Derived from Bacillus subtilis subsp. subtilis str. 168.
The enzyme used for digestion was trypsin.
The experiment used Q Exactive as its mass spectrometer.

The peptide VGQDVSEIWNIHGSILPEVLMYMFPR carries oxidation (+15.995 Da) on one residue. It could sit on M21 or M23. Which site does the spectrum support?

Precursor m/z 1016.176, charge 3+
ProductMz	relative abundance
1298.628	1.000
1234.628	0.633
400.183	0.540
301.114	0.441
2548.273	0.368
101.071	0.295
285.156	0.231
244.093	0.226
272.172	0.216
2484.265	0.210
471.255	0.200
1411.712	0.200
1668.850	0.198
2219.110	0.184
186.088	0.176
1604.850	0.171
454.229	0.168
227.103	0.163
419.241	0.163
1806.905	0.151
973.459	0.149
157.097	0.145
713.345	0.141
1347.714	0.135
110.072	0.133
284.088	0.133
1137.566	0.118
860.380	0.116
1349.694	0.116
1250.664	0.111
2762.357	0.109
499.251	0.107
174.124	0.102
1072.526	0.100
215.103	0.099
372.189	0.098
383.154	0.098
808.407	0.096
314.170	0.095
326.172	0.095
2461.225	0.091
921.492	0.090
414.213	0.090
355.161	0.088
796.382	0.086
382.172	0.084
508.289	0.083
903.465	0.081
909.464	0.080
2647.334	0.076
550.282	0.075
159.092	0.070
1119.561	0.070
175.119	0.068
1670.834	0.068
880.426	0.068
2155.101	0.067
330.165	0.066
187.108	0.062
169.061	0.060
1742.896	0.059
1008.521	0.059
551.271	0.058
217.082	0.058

M21 bears the modification, and the peptide is VGQDVSEIWNIHGSILPEVLM(ox)YMFPR. What is seen for y4+ at 550.282 and y5+ at 713.345 fits M21 and does not fit M23.

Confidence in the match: near certain
Marked peaks: 175.119 y1+ | 272.172 y2+ | 419.241 y3+ | 550.282 y4+ | 713.345 y5+ | 860.380 y6+ | 973.459 y7+ | 1072.526 y8+ | 1298.628 y10+ | 1411.712 y11+ | 1668.850 y14+ | 903.465 y15++ | 2219.110 y18+ | 2461.225 y20+ | 2548.273 y21+ | 2647.334 y22+ | 2762.357 y23+ | 157.097 b2+ | 285.156 b3+ | 400.183 b4+ | 499.251 b5+ | 796.382 y6-CH4SO+ | 909.464 y7-CH4SO+ | 1234.628 y10-CH4SO+ | 1347.714 y11-CH4SO+ | 1604.850 y14-CH4SO+ | 2484.265 y21-CH4SO+ | 382.172 b4-H2O+ | 383.154 b4-NH3+ | 372.189 a4+ | 471.255 a5+ | 186.088 int GQ | 187.108 int VS | 215.103 int DV | 217.082 int SE | 227.103 int PE | 244.093 int QD | 301.114 int GQD | 326.172 int PEV | 330.165 int SEI | 414.213 int IWN | 551.271 int WNIH | 101.071 immonium Q | 110.072 immonium H | 159.092 immonium W